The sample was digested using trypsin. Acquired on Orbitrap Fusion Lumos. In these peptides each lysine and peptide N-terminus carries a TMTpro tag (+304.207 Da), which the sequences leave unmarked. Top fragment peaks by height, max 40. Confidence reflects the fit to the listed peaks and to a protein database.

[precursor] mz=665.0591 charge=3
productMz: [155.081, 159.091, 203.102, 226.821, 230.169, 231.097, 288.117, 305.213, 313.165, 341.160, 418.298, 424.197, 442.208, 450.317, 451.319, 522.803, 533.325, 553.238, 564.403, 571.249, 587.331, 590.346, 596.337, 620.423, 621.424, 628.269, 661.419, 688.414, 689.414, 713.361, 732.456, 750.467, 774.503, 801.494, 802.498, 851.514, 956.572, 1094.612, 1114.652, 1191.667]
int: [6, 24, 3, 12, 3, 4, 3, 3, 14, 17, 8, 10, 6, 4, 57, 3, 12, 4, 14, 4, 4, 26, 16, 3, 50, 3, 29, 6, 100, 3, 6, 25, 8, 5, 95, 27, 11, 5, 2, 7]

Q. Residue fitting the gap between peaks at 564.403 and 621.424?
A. gap=57.021; residue=glycine (G); residue mass=57.021

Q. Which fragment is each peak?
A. y1+ 451.319 | y2+ 564.403 | y3+ 621.424 | y4+ 750.467 | y5+ 851.514 | y7+ 1094.612 | y8+ 1191.667 | y8++ 596.337 | b1+ 418.298 | b2+ 533.325 | b3+ 590.346 | b4+ 689.414 | b5+ 802.498 | b7+ 956.572 | y4-H2O+ 732.456 | y8-H2O++ 587.331 | a4+ 661.419 | a5+ 774.503 | int PG 155.081 | int TE-CO 203.102 | int TE 231.097 | int TEG 288.117 | int PGW 341.160 | int PGWT 442.208 | int PGWTE 571.249 | int PGWTEG 628.269 | W immonium 159.091 | whole tag 305.213

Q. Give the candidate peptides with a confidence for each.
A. LDGVIPGWTEGLK
Confidence in the match: 0.99

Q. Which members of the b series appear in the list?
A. b1, b2, b3, b4, b5 and b7.